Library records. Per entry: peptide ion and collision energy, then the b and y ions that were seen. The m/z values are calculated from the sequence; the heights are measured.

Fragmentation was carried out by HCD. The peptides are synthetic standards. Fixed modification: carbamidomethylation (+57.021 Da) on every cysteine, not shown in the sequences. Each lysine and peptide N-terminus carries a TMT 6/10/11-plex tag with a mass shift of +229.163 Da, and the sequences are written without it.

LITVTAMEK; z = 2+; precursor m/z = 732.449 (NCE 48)
[343.254, 100] = b1
[456.338, 36] = b2
[376.276, 33] = y1
[557.386, 29] = b3
[505.318, 10] = y2
[636.359, 7] = y3
[656.454, 7] = b4
[757.502, 6] = b5
[808.444, 5] = y5
[707.396, 4] = y4
[828.539, 2] = b6
[907.512, 1] = y6

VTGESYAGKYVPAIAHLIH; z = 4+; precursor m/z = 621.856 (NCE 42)
[676.385, 100] = b9(2+)
[703.382, 95] = b5
[616.350, 66] = b4
[156.077, 59] = y1
[757.916, 34] = b10(2+)
[487.308, 31] = b3
[329.239, 28] = b1
[269.161, 23] = y2
[430.286, 18] = b2
[866.446, 18] = b6
[871.515, 14] = y8
[519.304, 13] = y4
[382.245, 12] = y3
[590.341, 12] = y5
[436.261, 11] = y8(2+)
[807.451, 9] = b11(2+)
[235.147, 6] = y6(3+)
[260.156, 6] = y4(2+)
[774.462, 4] = y7
[891.496, 4] = b13(2+)
[295.674, 3] = y5(2+)
[937.483, 3] = b7
[387.735, 2] = y7(2+)
[994.504, 2] = b8
[983.556, 1] = b15(2+)

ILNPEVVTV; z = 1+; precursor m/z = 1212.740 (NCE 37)
[343.254, 100] = b1
[570.381, 92] = b3
[456.338, 75] = b2
[796.477, 60] = b5
[895.545, 21] = b6
[667.434, 6] = b4
[994.613, 6] = b7
[219.134, 3] = y2

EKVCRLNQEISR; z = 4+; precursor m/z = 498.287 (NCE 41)
[175.119, 100] = y1
[408.273, 80] = b3(2+)
[375.235, 67] = y3
[539.305, 66] = b9(3+)
[262.151, 47] = y2
[358.739, 46] = b2(2+)
[606.010, 41] = b11(3+)
[504.278, 40] = y4
[746.379, 39] = y6
[488.289, 35] = b4(2+)
[632.336, 35] = y5
[859.463, 29] = y7
[808.453, 24] = b9(2+)
[496.290, 19] = b8(3+)
[453.604, 17] = b7(3+)
[544.645, 13] = y11(3+)
[679.903, 11] = b7(2+)
[359.213, 10] = b1
[637.835, 10] = y10(2+)
[377.895, 9] = b5(3+)
[576.999, 8] = b10(3+)
[588.301, 8] = y9(2+)
[622.881, 7] = b6(2+)
[508.286, 6] = y8(2+)
[566.339, 4] = b5(2+)
[188.121, 2] = y3(2+)